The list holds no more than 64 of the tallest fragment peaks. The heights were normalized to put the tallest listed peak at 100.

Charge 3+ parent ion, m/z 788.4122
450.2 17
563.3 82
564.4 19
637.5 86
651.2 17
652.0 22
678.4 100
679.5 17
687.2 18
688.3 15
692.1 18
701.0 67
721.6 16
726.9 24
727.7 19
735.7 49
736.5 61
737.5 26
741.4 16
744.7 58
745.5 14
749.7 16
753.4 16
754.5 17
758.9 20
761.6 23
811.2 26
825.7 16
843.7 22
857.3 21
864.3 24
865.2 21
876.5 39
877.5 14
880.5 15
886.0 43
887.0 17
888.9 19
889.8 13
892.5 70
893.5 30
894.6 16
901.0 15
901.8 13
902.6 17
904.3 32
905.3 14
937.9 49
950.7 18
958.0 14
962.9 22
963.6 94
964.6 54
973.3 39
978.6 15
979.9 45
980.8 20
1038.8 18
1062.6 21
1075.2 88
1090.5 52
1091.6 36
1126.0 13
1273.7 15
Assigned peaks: 450.2 y3+ +TC(pam)R, 563.3 y4+ +L, 678.4 y5+ +D, 876.5 y7+ +VV, 963.6 y8+ +S, 1062.6 y9+ +V, 1273.7 y11+ +PN, 637.5 y11++, 736.5 y13++ +PT, 864.3 y15++ +RV, 937.9 y16++ +F, 973.3 y17++ +A, 1075.2 y19++ +GM(ox), 892.5 b8+, 1090.5 b10+ +PT, 701.0 b13++ +PNV, 744.7 b14++ +S, 843.7 b16++ +VV, 901.0 b17++ +D, 735.7 b14-H2O++, 564.4 y4+ M+1, 679.5 y5+ M+1, 877.5 y7+ M+1, 893.5 b8+ M+1, 964.6 y8+ M+1, 1091.6 b10+ M+1
Ranked matches:
- LTGM(ox)AFRVPTPNVSVVDLTC(pam)R 0.70
Observed mass: 2362.215 Da

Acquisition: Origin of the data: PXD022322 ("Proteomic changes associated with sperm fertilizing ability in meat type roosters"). Organism(s): Gallus gallus. Recorded for this sample: material: spermatozoa. The protease here was trypsin. Instrument of acquisition: LTQ Orbitrap Velos. Fragments were measured at unit resolution, so match them within 0.5 m/z.